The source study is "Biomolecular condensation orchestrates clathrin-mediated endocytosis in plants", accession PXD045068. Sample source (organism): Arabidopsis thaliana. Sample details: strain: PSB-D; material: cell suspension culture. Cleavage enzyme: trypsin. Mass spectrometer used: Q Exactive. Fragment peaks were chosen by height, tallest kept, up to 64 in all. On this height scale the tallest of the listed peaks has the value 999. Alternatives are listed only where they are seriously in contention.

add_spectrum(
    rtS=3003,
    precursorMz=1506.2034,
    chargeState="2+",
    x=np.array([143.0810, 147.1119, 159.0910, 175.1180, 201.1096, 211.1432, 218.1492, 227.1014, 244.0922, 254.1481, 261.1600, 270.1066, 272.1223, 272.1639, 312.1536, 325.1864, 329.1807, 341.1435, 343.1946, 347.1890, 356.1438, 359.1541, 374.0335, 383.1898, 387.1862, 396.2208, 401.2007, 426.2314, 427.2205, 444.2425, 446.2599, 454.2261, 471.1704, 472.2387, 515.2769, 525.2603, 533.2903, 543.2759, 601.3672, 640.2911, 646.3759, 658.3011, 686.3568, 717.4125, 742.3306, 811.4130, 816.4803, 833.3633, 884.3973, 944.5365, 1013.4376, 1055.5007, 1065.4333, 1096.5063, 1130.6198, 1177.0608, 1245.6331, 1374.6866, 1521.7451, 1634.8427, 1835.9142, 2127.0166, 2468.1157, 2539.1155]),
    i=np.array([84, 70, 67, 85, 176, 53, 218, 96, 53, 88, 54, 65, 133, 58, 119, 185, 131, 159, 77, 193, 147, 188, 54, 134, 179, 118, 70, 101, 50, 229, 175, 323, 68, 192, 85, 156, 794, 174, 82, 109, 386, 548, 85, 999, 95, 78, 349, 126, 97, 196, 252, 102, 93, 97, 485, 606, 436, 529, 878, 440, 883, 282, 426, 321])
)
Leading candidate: AAESLADPEEYSNLFEDWQVALSVEAK
Confidence in the match: 0.99
Calculated monoisotopic mass: 3010.4084 Da
Order not shown by the fragments: P8-E9, S12-N13
Marked peaks: y7 at 717.4125; y16 at 1835.9142; y13 at 1521.7451; y5 at 533.2903; b7 at 658.3011; y12 at 1374.6866; y10 at 1130.6198; y14 at 1634.8427; y11 at 1245.6331; y6 at 646.3759; y8 at 816.4803; b5-H2O at 454.2261; b10 at 1013.4376; a5 at 444.2425; y2 at 218.1492; y9 at 944.5365; y3 at 347.1890; b5 at 472.2387; b4 at 359.1541; internal SLAD at 387.1862; y4 at 446.2599; b6 at 543.2759; b4-H2O at 341.1435; b6-H2O at 525.2603; internal PEE at 356.1438; b3 at 272.1223; y3-H2O at 329.1807; b7-H2O at 640.2911; y18-H2O++ at 1055.5007; b9 at 884.3973; internal PE at 227.1014; y5-H2O at 515.2769; b2 at 143.0810; internal AESL at 401.2007; y1 at 147.1119; internal DPEE at 471.1704; immonium W at 159.0910; internal LF at 261.1600